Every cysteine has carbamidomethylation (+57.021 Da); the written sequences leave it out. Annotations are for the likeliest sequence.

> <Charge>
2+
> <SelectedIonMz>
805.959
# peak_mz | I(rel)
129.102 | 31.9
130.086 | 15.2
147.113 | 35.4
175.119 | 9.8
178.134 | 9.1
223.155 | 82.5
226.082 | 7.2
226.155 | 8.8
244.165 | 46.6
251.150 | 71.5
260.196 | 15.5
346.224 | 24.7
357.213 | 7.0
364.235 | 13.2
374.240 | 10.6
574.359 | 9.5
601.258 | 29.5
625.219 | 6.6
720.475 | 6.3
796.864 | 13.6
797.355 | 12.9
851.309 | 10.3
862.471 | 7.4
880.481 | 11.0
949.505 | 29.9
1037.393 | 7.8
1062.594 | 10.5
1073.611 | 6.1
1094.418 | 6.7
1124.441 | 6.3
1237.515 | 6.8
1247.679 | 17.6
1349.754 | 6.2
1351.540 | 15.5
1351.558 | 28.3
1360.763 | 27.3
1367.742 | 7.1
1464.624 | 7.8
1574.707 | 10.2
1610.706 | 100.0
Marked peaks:
y1: 147.113
y2: 244.165
y11: 1073.611
y13: 1247.679
y14: 1360.763
b2: 251.150
b3: 364.235
b9: 880.481
b14: 1367.742
y1-18: 129.102
y1-17: 130.086
y2-18: 226.155
b3-18: 346.224
b9-18: 862.471
b10-18: 949.505
b11-18: 1062.594
b14-18: 1349.754
a2: 223.155
Best match: HIISSTGALSLSTVPK
ID confidence: fairly confident
Modifications: none; Chemical formula: C71H123N19O23; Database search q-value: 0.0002; Protein: Dihydrolipoyl dehydrogenase (NEMVEDRAFT_v1g177276, A7RFT6); Stretches of unproven order: H1-I2, T6-L9, S10-V14

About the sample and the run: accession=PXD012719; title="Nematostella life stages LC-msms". The sample is from Nematostella vectensis. enzyme=trypsin. Measurements were performed with Q Exactive as the instrument. Note that fragments of known charge are reported as if singly charged.